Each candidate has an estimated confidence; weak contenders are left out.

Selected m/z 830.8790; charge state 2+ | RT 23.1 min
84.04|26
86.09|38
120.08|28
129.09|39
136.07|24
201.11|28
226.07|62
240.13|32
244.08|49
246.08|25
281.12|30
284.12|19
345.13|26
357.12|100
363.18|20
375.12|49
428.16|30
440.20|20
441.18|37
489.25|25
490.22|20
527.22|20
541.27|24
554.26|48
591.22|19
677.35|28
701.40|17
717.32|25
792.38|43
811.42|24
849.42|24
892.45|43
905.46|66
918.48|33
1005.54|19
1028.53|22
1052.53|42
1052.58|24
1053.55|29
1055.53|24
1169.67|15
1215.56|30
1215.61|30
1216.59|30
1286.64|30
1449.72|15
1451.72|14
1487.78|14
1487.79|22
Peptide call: ENMAYFIDTMLGQK
P(correct): 0.90
Lower-ranked matches: n/a
Elemental formula: C73H113N17O23S2; Monoisotopic mass: 1659.7637 Da; Precursor mass error: -12.2 ppm; Explained intensity: 29%; Observed mass: 1659.743 Da
Peak identities: 357.12 = b3-18 | 375.12 = b3 | 428.16 = b4-18 | 591.22 = b5-18 | 677.35 = y6 | 792.38 = y7 | 905.46 = y8 | 1052.53 = y9 | 1215.61 = y10 | 1286.64 = y11

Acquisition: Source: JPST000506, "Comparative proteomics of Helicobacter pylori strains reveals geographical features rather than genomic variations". Sample conditions: organism: Helicobacter pylori. Protein digestion was performed with trypsin.